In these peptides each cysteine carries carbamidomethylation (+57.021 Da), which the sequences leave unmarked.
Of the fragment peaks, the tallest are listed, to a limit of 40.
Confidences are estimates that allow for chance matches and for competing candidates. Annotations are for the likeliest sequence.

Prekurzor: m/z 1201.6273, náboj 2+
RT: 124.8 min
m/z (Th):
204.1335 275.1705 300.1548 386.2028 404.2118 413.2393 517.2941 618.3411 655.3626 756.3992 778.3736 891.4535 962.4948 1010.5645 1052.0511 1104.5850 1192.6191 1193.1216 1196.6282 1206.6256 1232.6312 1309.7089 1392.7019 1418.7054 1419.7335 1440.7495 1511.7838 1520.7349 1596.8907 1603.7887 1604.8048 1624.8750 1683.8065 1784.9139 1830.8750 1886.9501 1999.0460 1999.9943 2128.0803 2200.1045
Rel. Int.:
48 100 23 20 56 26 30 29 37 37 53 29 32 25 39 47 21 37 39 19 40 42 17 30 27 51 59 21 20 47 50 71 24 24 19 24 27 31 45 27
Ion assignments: y2 (204.1335); y3 (275.1705); y4 (404.2118); y5 (517.2941); y6 (618.3411); y7 (778.3736); y8 (891.4535); y9 (962.4948); y11 (1206.6256); y13 (1392.7019); y19^2+ (1052.0511); b3 (300.1548); b4 (413.2393); b6 (655.3626); b9 (1010.5645); b11 (1196.6282); b12 (1309.7089); b13 (1440.7495); b14 (1511.7838); b14^2+ (756.3992); b15 (1624.8750); b16 (1784.9139); b18 (1999.0460); b19 (2128.0803); y4-H2O (386.2028); y20-H2O (2200.1045); p-H2O^2+ (1192.6191); p-NH3^2+ (1193.1216)
Interpretation: LADLLEAQRGELMALCTLEAGK, probability 99%
Calculated mass: 2401.2345 Da | Error: +2.3 ppm | Share of listed intensity explained: 74% | Taxon: Pseudomonas aeruginosa | Observed mass: 2401.240 Da | Stretches of unproven order: L1-D3, L5-E6, A7-R9, G10-E11, G21-K22

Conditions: Organism: Pseudomonas aeruginosa PAO1. Experimental condition: strain: PAO1; material: cell lysate; medium: iron-starvation medium. For digestion, trypsin was used. MS/MS acquired on Q Exactive.